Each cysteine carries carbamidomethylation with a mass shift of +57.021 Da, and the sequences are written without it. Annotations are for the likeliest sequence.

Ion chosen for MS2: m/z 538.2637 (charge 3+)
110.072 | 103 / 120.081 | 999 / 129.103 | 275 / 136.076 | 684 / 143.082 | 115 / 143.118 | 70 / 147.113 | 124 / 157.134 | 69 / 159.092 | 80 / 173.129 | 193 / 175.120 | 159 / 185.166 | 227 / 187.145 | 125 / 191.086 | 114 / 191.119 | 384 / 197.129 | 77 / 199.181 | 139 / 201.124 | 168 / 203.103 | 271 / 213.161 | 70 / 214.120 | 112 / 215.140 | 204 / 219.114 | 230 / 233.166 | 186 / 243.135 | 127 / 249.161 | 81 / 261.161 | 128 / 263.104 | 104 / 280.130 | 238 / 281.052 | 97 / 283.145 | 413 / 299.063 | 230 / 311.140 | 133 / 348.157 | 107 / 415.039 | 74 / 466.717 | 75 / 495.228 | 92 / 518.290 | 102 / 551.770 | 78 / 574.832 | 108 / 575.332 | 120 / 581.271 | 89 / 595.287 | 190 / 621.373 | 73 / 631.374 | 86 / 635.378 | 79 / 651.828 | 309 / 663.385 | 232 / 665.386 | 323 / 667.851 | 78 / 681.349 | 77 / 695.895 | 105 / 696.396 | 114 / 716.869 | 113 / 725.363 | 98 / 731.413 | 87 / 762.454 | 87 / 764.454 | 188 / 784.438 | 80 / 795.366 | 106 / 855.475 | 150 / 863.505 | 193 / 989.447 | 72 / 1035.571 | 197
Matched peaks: 175.120 y1 | 581.271 y5 | 795.366 y7 | 466.717 y8^2 | 989.447 y9 | 495.228 y9^2 | 551.770 y10^2 | 595.287 y11^2 | 651.828 y12^2 | 725.363 y13^2 | 311.140 b2 | 283.145 a2 | 110.072 Imm-H | 120.081 Imm-F | 136.076 Imm-Y
Candidate sequences:
1. YFLSLGHDVAGYDR (prob. 0.99)
PTMs: none
Formula: C74H105N19O22
Calculated mass: 1611.7682 Da
Mass error: +0.7 ppm
Intensity explained: 34%
Bonds covered: 9 of 13
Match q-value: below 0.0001
Residues whose order the peaks leave open: D8-V9, A10-D13

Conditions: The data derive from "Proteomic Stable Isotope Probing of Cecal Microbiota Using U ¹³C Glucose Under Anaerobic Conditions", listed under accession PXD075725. Sample conditions: organism: mouse cecal microbiota; treatment: 100% U-13C glucose labelling; medium: deoxygenated M9 medium with 0.3 g/L sodium thioglycolate; setting: anaerobic incubation. The sample was digested using trypsin. Mass spectrometer Orbitrap Fusion Lumos, fragmentation HCD.